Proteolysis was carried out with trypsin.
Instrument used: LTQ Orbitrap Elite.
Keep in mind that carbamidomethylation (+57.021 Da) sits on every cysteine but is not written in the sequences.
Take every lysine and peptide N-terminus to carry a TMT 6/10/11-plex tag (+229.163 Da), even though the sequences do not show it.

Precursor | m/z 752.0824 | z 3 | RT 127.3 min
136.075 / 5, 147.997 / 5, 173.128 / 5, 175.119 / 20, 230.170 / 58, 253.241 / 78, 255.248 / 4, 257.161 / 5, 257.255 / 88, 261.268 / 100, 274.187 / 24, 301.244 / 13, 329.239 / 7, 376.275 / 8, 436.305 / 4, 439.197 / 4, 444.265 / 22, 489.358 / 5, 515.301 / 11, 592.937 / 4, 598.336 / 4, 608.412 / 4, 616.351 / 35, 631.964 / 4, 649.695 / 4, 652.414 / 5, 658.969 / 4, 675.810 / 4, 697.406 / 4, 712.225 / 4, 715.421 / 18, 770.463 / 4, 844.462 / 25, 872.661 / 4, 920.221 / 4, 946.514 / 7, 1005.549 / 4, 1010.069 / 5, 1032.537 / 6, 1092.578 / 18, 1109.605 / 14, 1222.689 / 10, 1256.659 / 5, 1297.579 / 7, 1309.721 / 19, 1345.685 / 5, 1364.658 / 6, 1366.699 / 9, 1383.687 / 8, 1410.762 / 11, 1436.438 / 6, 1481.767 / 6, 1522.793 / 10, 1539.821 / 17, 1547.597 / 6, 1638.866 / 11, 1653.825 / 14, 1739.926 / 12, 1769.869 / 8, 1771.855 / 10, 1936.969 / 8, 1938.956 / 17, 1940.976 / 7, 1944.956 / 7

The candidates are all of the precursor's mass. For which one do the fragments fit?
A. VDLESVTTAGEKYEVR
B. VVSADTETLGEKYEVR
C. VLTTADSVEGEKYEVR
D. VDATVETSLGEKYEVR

D fits best.

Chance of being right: 99%
What each peak is: 230.170 = intact tag, 616.351 = b4, 844.462 = b6, 274.187 = y2, 444.265 = b2, 175.119 = y1, 1309.721 = y9, 715.421 = b5, 1092.578 = y7-NH3, 1539.821 = y11, 1109.605 = y7, 301.244 = a1, 1739.926 = y13, 1410.762 = y10, 515.301 = b3, 1638.866 = y12, 1522.793 = y11-NH3, 1222.689 = y8, 329.239 = b1, 1032.537 = b8, 136.075 = immonium Y, 257.161 = y2-NH3, 697.406 = b5-H2O, 598.336 = b4-H2O